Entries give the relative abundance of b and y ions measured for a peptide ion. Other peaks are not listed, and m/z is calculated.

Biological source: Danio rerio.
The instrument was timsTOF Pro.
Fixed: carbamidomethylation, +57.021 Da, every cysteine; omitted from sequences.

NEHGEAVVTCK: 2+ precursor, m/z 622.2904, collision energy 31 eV
[307.143, 86] = y(2)
[381.152, 57] = b(3)
[408.191, 100] = y(3)
[438.173, 7] = b(4)
[507.260, 71] = y(4)
[567.216, 56] = b(5)
[606.328, 11] = y(5)
[638.253, 70] = b(6)
[677.365, 11] = y(6)
[737.321, 80] = b(7)
[806.408, 13] = y(7)
[836.390, 19] = b(8)
[863.429, 30] = y(8)
[937.437, 5] = b(9)
[1000.488, 5] = y(9)
[1097.468, 11] = b(10)

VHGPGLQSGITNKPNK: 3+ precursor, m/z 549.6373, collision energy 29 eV
[237.135, 25] = b(2)
[281.161, 31] = b(6)^2
[294.156, 24] = b(3)
[345.190, 31] = b(7)^2
[351.201, 42] = y(6)^2
[358.208, 100] = y(3)
[388.706, 28] = b(8)^2
[407.743, 28] = y(7)^2
[417.217, 22] = b(9)^2
[436.253, 39] = y(8)^2
[448.230, 33] = b(5)
[479.769, 63] = y(9)^2
[486.303, 41] = y(4)
[543.799, 41] = y(10)^2
[561.314, 97] = b(6)
[600.341, 13] = y(11)^2
[600.346, 28] = y(5)
[628.852, 32] = y(12)^2
[677.378, 31] = y(13)^2
[689.373, 23] = b(7)
[701.394, 33] = y(6)
[705.889, 58] = y(14)^2
[774.418, 31] = y(15)^2
[776.405, 15] = b(8)
[814.478, 18] = y(7)
[833.426, 34] = b(9)
[871.500, 11] = y(8)
[946.510, 15] = b(10)
[958.532, 11] = y(9)
[1086.590, 16] = y(10)

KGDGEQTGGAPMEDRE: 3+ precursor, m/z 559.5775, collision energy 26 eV
[387.175, 100] = b(8)^2
[388.666, 59] = y(6)^2
[415.686, 37] = b(9)^2
[419.188, 23] = y(3)
[487.215, 22] = b(5)
[531.730, 47] = y(10)^2
[548.231, 57] = y(4)
[615.273, 28] = b(6)
[679.272, 11] = y(5)
[716.321, 33] = b(7)
[773.342, 40] = b(8)
[776.324, 67] = y(6)
[830.364, 61] = b(9)
[847.361, 12] = y(7)
[901.401, 74] = b(10)
[904.383, 47] = y(8)
[961.404, 51] = y(9)

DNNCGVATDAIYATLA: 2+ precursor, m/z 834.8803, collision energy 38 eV
[304.187, 22] = y(3)
[344.120, 26] = b(3)
[375.224, 33] = y(4)
[504.151, 40] = b(4)
[538.287, 100] = y(5)
[561.172, 29] = b(5)
[660.241, 51] = b(6)
[731.278, 19] = b(7)
[832.325, 40] = b(8)
[837.435, 22] = y(8)
[947.352, 7] = b(9)
[1018.389, 34] = b(10)
[1131.474, 17] = b(11)
[1294.537, 7] = b(12)

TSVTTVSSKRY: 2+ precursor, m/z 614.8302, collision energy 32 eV
[288.155, 45] = b(3)
[338.182, 11] = y(2)
[389.203, 17] = b(4)
[466.277, 18] = y(3)
[553.309, 11] = y(4)
[640.341, 100] = y(5)
[739.410, 40] = y(6)
[840.457, 18] = y(7)
[941.505, 48] = y(8)
[1040.573, 4] = y(9)

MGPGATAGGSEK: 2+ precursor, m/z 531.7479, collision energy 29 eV
[276.155, 14] = y(2)
[286.122, 11] = b(3)
[363.187, 36] = y(3)
[414.181, 20] = b(5)
[420.209, 24] = y(4)
[477.230, 24] = y(5)
[515.228, 4] = b(6)
[548.267, 30] = y(6)
[586.265, 15] = b(7)
[643.287, 8] = b(8)
[649.315, 100] = y(7)
[720.352, 28] = y(8)
[777.374, 38] = y(9)
[874.427, 22] = y(10)
[931.448, 14] = y(11)

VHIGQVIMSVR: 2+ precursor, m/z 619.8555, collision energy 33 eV
[237.135, 52] = b(2)
[274.187, 9] = y(2)
[350.219, 100] = b(3)
[361.219, 17] = y(3)
[407.240, 17] = b(4)
[492.260, 31] = y(4)
[535.299, 13] = b(5)
[605.344, 14] = y(5)
[634.367, 17] = b(6)
[704.412, 43] = y(6)
[747.451, 11] = b(7)
[832.471, 22] = y(7)
[878.492, 13] = b(8)
[889.492, 3] = y(8)
[965.524, 7] = b(9)
[1002.576, 22] = y(9)
[1139.635, 21] = y(10)

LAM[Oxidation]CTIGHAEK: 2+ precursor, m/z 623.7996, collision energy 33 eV
[276.155, 80] = y(2)
[332.164, 20] = b(3)
[347.193, 72] = y(3)
[484.251, 50] = y(4)
[492.194, 26] = b(4)
[541.273, 42] = y(5)
[593.242, 29] = b(5)
[654.357, 45] = y(6)
[706.326, 21] = b(6)
[755.405, 23] = y(7)
[900.407, 9] = b(8)
[915.435, 100] = y(8)
[971.444, 24] = b(9)
[1062.471, 9] = y(9)
[1100.486, 20] = b(10)
[1133.508, 20] = y(10)